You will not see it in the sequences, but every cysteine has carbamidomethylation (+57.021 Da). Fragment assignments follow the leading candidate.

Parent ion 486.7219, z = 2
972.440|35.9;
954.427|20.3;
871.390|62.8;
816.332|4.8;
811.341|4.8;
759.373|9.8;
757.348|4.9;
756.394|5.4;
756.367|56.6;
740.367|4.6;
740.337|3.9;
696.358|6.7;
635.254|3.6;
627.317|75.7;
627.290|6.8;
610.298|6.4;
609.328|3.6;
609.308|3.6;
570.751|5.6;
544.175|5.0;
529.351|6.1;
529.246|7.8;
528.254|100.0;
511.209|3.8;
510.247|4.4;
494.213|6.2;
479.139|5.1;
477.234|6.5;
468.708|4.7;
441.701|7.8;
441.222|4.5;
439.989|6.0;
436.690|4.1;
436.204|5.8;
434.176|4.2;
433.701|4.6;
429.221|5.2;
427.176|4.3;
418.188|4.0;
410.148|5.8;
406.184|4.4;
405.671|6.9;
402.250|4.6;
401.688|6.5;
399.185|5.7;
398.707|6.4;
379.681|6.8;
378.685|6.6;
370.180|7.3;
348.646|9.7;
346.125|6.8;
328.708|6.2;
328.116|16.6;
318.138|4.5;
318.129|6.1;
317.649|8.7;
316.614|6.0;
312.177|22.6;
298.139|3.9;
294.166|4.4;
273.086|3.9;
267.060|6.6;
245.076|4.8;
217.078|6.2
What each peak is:
- y2 +HR, 312.177
- y3 +E, 441.222
- y4 +S, 528.254
- y5 +V, 627.317
- y6 +E, 756.367
- y6^2, 378.685
- y7 +D, 871.390
- y7^2, 436.204
- b2 +TD, 217.078
- b3 +E, 346.125
- y2-H2O, 294.166
- y4-H2O, 510.247
- y5-H2O, 609.308
- y5-NH3, 610.298
- b3-H2O, 328.116
- b4-H2O, 427.176
- a3, 318.129
- prec, 972.440
- int. DE, 245.076
ID: TDEVSEHR, 99%
PTMs: none
Elemental formula: C38H61N13O17
Bonds covered: 6 of 7
Protein match: S-adenosylmethionine:tRNA ribosyltransferase-isomerase (queA, B8GVF3)
Protein positions: 236-243
Protein's organism: Caulobacter vibrioides
Measured neutral mass: 971.429 Da
Order not shown by the fragments: H7-R8

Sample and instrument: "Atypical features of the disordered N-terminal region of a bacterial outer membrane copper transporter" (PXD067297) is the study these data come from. Source organism: Caulobacter vibrioides NA1000. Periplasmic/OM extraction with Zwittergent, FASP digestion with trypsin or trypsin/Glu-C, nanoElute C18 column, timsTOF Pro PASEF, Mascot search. The sample: strain: NA1000; medium: PYE. Proteins were proteolysed with trypsin. Spectrometer: timsTOF Pro.